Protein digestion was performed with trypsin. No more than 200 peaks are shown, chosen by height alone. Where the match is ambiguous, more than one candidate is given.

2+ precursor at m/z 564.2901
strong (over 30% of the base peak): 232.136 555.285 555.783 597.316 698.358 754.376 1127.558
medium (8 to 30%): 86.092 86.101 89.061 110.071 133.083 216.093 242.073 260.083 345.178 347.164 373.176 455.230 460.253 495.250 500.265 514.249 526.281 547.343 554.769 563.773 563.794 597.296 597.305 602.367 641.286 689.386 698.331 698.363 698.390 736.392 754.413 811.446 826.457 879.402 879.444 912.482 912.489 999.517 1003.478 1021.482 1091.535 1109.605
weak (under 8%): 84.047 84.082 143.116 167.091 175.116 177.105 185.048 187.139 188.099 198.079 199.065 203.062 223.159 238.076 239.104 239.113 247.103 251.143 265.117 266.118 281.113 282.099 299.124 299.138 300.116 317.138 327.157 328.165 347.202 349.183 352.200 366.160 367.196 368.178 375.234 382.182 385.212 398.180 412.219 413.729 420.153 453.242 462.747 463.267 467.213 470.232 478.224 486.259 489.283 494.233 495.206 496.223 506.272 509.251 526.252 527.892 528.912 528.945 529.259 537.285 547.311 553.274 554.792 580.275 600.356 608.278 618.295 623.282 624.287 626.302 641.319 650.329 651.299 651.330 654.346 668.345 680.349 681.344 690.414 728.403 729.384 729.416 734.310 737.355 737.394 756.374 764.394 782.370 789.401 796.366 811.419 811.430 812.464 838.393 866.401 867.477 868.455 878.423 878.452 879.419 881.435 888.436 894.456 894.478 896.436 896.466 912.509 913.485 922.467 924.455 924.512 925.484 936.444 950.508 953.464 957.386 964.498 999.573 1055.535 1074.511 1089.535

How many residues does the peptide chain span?
The peptide has 10 residues.

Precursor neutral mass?
(m/z − 1.00728) × 2 = 1126.566 Da.

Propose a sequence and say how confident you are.
QSTITHIDGR
P(correct): 0.99

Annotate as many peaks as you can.
| m/z | ion |
|---|---|
| 555.783 | precursor-NH3 2+ |
| 698.358 | y6 |
| 232.136 | y2 |
| 555.285 | precursor-H2O 2+ |
| 460.253 | y4 |
| 347.164 | y3 |
| 811.446 | y7 |
| 514.249 | b5-NH3 |
| 999.517 | y9 |
| 216.093 | b2 |
| 500.265 | y9 2+ |
| 110.071 | imm H |
| 912.489 | y8 |
| 597.305 | y5 |
| 896.436 | b8 |
| 317.138 | b3 |
| 879.419 | b8-NH3 |
| 175.116 | y1 |
| 668.345 | b6 |
| 299.138 | b3-H2O |
| 764.394 | b7-NH3 |
| 580.275 | y5-NH3 |
| 651.299 | b6-NH3 |
| 878.452 | b8-H2O |
| 352.200 | int. ITH |
| 894.478 | y8-H2O |
| 913.485 | y8 isotope |
| 300.116 | b3-NH3 |
| 412.219 | b4-H2O |
| 650.329 | b6-H2O |
| 868.455 | a8 |
| 680.349 | y6-H2O |
| 453.242 | int. TITH |
| 953.464 | b9 |
| 936.444 | b9-NH3 |

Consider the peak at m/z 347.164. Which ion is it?
Ion: y3. m/z: 347.164. Corresponds to the last 3 residues (DGR), charge 1+.

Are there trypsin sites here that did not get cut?
None present.

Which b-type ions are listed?
b2, b3, b6, b8 and b9.